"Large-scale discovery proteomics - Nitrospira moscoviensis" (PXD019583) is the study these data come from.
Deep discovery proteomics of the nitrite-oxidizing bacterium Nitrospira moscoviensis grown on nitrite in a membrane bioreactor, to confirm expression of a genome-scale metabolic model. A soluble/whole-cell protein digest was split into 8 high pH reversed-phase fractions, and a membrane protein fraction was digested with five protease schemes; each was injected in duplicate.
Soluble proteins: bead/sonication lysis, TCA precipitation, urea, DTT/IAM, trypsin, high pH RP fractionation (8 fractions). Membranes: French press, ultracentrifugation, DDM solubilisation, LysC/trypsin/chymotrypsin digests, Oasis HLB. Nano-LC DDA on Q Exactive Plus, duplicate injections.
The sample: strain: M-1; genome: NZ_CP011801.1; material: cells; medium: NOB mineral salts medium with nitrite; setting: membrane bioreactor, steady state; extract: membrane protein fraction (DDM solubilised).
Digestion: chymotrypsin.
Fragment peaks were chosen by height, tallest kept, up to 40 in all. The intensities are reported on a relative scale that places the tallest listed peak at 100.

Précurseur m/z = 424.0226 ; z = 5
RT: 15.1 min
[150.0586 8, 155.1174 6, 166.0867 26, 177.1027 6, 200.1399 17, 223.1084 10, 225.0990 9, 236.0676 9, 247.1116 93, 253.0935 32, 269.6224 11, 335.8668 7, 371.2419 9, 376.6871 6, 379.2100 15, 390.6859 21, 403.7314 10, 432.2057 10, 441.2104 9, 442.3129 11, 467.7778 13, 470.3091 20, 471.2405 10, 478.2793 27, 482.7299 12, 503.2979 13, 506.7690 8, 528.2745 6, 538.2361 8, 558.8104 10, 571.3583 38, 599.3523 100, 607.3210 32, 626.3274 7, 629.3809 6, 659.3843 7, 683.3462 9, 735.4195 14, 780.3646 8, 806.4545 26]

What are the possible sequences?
{"DHERIETTEAKAKEVRGF": "firm, 99%"}

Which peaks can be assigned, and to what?
607.3210 y5, 253.0935 b2, 478.2793 y4, 806.4545 y7, 166.0867 y1, 390.6859 b6++, 200.1399 internal-AK, 379.2100 y3, 735.4195 y6, 503.2979 y9++, 467.7778 y8++, 482.7299 b8-H2O++, 269.6224 b4++, 403.7314 y7++, 432.2057 b7-H2O++, 558.8104 y10-H2O++, 223.1084 y2, 441.2104 b7++, 225.0990 a2, 538.2361 b4, 780.3646 b6, 335.8668 y9+++